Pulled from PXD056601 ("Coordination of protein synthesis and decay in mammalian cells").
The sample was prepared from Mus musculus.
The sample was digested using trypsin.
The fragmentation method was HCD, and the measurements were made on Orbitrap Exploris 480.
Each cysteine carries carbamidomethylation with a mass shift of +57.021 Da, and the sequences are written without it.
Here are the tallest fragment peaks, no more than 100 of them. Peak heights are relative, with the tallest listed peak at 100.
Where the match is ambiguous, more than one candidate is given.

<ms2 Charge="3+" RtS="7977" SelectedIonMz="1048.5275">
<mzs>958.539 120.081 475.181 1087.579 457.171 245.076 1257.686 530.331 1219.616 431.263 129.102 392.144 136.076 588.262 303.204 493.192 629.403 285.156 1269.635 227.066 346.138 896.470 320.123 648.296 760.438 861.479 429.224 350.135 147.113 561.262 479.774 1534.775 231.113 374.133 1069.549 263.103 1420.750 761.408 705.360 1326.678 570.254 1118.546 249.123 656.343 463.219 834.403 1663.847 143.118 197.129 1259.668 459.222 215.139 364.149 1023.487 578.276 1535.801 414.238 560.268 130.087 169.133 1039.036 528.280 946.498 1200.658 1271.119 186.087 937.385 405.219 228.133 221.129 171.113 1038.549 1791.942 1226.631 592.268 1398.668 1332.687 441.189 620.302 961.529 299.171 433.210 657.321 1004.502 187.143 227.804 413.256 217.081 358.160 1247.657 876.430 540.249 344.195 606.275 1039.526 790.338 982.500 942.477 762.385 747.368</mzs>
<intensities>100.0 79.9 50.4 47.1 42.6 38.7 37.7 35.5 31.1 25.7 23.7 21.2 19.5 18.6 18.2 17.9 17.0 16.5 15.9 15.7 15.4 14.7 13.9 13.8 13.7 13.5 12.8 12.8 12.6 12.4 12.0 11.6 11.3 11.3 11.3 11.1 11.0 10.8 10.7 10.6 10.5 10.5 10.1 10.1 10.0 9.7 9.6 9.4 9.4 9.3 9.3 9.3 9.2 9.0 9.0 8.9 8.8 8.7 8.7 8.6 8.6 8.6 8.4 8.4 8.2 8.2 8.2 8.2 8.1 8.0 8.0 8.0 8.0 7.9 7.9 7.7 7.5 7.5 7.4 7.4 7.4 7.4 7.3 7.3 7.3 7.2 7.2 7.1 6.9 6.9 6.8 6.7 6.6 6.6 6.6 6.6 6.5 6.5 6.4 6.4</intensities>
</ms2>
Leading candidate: EDFTLSDFINAVKENYGIEPTMVVQGVK (0.99)
PTMs: none
Calculated mass: 3142.5533 Da
Mass error: +2.4 ppm
Matched intensity: 66%
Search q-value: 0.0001
Source protein: Ubiquitin-like modifier-activating enzyme 6 (Uba6, Q8C7R4)
Residues whose order the peaks leave open: E1-D2, S6-I9, N10-V12, G26-V27
Labelled peaks:
147.11,y1
303.20,y3
431.26,y4
530.33,y5
629.40,y6
760.44,y7
861.48,y8
958.54,y9
479.77,y9^2
1087.58,y10
1200.66,y11
1257.69,y12
1420.75,y13
1534.78,y14
1663.85,y15
1791.94,y16
896.47,y16^2
1038.55,y19^2
1269.64,y23^2
245.08,b2
392.14,b3
493.19,b4
606.28,b5
129.10,y1-18
130.09,y1-17
414.24,y4-17
227.07,b2-18
374.13,b3-18
475.18,b4-18
588.26,b5-18
790.34,b7-18
937.39,b8-18
217.08,a2
364.15,a3
143.12,internal AV-28
171.11,internal AV
186.09,internal NA
187.14,internal TL-28
197.13,internal TL-18
215.14,internal TL
221.13,internal FT-28
228.13,internal IN
231.11,internal FT-18
249.12,internal FT
263.10,internal DF
285.16,internal NAV
299.17,internal INA
350.14,internal SDF
463.22,internal LSDF
656.34,internal PTMVVQ
120.08,imm(F)
136.08,imm(Y)